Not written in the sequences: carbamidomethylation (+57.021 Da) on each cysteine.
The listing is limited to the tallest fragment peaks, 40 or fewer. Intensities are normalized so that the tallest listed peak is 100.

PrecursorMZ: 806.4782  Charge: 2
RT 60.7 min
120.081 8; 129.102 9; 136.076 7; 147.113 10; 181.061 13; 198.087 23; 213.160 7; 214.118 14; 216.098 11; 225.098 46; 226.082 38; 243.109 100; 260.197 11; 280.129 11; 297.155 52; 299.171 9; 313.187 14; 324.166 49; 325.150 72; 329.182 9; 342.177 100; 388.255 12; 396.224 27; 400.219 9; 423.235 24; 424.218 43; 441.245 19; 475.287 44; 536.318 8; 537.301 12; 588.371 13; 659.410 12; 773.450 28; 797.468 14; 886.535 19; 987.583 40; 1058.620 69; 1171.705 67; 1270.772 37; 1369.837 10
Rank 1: QNVVLATINALSQLK, probability 0.99
Modified residues: none
Elemental formula: C71H126N20O22
Protein: Small ribosomal subunit protein uS5 (rpsE, C7GCY7)
Protein positions: 137-151
Species: Roseburia intestinalis
Observed mass: 1610.942 Da
Residues whose order the peaks leave open: Q1-N2
Assignments:
y1-18	129.102
y1	147.113
int SQ-18	198.087
int VL	213.160
int NV	214.118
int SQ	216.098
b2-18	225.098
b2-17	226.082
b2	243.109
y2	260.197
int INA	299.171
int NVV	313.187
b3-18	324.166
b3-17	325.150
int TIN	329.182
b3	342.177
y3	388.255
int ATIN	400.219
b4-18	423.235
b4-17	424.218
b4	441.245
y4	475.287
b5-18	536.318
b5-17	537.301
y5	588.371
y6	659.410
y7	773.450
precursor-18^2	797.468
y8	886.535
y9	987.583
y10	1058.620
y11	1171.705
y12	1270.772
y13	1369.837

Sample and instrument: Organism(s): Roseburia intestinalis L1-82. The study asks how the gut Firmicute Roseburia intestinalis degrades dietary β-mannans. Cultures grown on YCFA with glucose or acetylated galactoglucomannan (AcGGM) as sole carbon source were compared by label-free proteomics of gel-fractionated proteins. Mid-exponential cultures; bead-beating lysis, TCA precipitation, SDS-PAGE cut into five slices, in-gel tryptic digestion, C18 ZipTip desalting; nanoLC-MS/MS on Q Exactive; MaxQuant label-free quantification. Sample details: strain: L1-82; genome: PRJNA30005; medium: YCFA with 0.5% acetylated galactoglucomannan; time: mid-exponential phase. Proteins were digested with trypsin. MS instrument: Q Exactive | fragmentation: HCD.